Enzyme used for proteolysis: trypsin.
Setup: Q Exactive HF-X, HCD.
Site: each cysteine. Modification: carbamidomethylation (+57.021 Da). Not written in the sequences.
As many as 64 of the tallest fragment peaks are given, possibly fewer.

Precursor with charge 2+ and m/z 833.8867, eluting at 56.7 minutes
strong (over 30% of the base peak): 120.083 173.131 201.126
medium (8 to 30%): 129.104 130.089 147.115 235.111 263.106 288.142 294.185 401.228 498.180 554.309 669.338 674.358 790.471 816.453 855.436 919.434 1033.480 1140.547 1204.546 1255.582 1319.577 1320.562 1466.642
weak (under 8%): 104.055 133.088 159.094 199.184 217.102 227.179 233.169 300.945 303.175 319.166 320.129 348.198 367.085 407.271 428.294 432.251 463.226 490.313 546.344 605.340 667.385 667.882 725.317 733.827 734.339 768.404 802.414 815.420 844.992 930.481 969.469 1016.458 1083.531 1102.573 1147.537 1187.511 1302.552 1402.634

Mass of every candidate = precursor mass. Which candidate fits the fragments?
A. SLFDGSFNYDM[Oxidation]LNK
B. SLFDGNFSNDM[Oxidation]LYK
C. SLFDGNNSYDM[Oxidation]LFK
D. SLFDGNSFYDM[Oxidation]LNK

It's C: SLFDGNNSYDM[Oxidation]LFK. Matched b and y ions per candidate: 8 for A, 9 for B, 14 for C and 9 for D.

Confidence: 99%
Ion assignments:
147.115 → y1
294.185 → y2
407.271 → y3
554.309 → y4
669.338 → y5
919.434 → y7
1033.480 → y8
1204.546 → y10
1319.577 → y11
1466.642 → y12
733.827 → y12^2
201.126 → b2
348.198 → b3
463.226 → b4
129.104 → y1-H2O
130.089 → y1-NH3
490.313 → y4-CH4SO
605.340 → y5-CH4SO
768.404 → y6-CH4SO
855.436 → y7-CH4SO
1016.458 → y8-NH3
1083.531 → y9-CH4SO
1140.547 → y10-CH4SO
1187.511 → y10-NH3
1255.582 → y11-CH4SO
1302.552 → y11-NH3
725.317 → y12-NH3^2
173.131 → a2
235.111 → internal FD-CO
263.106 → internal FD
320.129 → internal FDG
104.055 → M immonium
120.083 → F immonium